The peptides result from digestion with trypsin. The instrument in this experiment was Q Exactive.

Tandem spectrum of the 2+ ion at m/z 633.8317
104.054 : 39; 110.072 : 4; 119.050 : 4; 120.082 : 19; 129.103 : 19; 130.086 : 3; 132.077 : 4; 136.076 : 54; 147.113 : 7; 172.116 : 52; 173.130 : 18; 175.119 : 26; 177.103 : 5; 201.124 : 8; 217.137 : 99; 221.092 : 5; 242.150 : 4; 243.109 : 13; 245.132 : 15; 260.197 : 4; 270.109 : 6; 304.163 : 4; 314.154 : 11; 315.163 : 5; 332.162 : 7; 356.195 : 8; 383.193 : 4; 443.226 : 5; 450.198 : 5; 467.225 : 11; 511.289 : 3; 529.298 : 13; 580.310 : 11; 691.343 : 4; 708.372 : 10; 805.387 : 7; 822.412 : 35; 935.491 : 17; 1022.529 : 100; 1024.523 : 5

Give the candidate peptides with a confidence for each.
{"MISLNQIYER": 0.99}

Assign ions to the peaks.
{"175.119": "y1", "304.163": "y2", "467.225": "y3", "580.310": "y4", "708.372": "y5", "822.412": "y6", "935.491": "y7", "1022.529": "y8", "245.132": "b2", "332.162": "b3", "450.198": "y3-17", "691.343": "y5-17", "805.387": "y6-17", "314.154": "b3-18", "217.137": "a2", "173.130": "int IS-28", "201.124": "int IS", "242.150": "int QI", "243.109": "int NQ", "356.195": "int LNQ", "443.226": "int SLNQ", "104.054": "imm. M", "136.076": "imm. Y"}

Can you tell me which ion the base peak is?
The ion y8 accounts for m/z 1022.529: the last 8 residues (SLNQIYER), charge 1+.